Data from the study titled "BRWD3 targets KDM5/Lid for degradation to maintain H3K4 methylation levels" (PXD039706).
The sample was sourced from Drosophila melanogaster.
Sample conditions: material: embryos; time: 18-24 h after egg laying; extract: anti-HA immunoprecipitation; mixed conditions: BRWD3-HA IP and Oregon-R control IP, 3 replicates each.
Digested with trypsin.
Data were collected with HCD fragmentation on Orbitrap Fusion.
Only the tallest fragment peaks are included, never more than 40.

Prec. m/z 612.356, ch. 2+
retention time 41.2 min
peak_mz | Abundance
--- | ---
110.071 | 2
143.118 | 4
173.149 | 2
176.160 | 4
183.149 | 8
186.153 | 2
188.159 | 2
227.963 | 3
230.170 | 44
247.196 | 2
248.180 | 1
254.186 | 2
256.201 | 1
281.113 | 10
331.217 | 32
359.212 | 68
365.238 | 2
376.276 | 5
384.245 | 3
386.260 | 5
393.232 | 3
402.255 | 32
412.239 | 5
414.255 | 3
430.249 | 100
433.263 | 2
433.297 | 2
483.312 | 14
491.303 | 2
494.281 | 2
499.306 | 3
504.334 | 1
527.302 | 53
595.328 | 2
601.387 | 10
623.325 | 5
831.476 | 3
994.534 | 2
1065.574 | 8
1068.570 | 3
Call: [TMT6plex]-YTEPAGK[TMT6plex] (prob. 0.90)
Formula: C50[13C]8H92N10[15N]2O16
Monoisotopic mass: 1222.6963 Da
Cleavages seen: 6 of 6
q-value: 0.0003
Neutral mass: 1222.697 Da
Peaks accounted for:
| m/z | ion |
|---|---|
| 376.276 | y1 +K[TMT6plex] |
| 433.297 | y2 +G |
| 504.334 | y3 +A |
| 601.387 | y4 +P |
| 831.476 | y6 +TE |
| 393.232 | b1 +[TMT6plex]-Y |
| 494.281 | b2 +T |
| 623.325 | b3 +E |
| 365.238 | a1 |
| 595.328 | a3 |
| 230.170 | whole tag |